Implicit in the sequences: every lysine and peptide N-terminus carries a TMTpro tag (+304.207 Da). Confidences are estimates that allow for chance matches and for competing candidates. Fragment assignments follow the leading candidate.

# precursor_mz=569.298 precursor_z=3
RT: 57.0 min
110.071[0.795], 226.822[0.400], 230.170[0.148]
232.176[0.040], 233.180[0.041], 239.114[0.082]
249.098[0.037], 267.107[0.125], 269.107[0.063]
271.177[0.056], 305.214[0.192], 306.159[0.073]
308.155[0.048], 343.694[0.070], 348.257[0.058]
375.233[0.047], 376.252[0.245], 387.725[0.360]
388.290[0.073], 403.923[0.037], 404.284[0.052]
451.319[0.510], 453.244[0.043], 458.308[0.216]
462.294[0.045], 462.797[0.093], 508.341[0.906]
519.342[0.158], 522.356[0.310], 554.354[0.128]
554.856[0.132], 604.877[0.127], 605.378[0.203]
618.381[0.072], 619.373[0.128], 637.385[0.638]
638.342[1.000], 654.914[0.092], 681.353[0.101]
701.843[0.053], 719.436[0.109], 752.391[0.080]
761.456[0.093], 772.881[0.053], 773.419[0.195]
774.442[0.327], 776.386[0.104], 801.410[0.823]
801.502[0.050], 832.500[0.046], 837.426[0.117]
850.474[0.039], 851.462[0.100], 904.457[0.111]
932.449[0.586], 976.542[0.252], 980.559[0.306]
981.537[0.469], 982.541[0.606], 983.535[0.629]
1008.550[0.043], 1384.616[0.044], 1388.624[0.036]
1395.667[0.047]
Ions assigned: Imm-H 110.071 | internal-HE-CO 239.114 | internal-HE-H2O 249.098 | internal-HE 267.107 | internal-MH 269.107 | intact tag 305.214 | a1 348.257 | b1 376.252 | y4++ 387.725 | y1 451.319 | y5++ 453.244 | y2 508.341 | y3-H2O 619.373 | y3 637.385 | b3 638.342 | a4 773.419 | y4 774.442 | b4 801.410 | a5 904.457 | b5 932.449
Shortlist:
1. AFDYMHEGK, probability 99%
Molecular formula: C65[13C]14H118N14[15N]4O21S
Intensity explained: 54%
Cleavages seen: 7 of 8
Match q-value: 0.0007
Protein's organism: Bdellovibrio bacteriovorus
Precursor neutral mass: 1704.872 Da
Order not fixed by the main ion series: F2-D3
Probably mixed in: FNDAVIR (2+), giving y4 458.308 | b3 681.353 | b4 752.391 | b5 851.462

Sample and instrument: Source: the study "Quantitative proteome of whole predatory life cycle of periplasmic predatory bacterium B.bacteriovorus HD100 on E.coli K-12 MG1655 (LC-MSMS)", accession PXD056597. Sample from Bdellovibrio bacteriovorus HD100. Sample conditions: strain: HD100 and K-12 MG1655; material: cell pellet; genotype: wild type; medium: Ca/HEPES buffer. Proteolysis was carried out with trypsin. For these measurements the instrument was Orbitrap Fusion Lumos.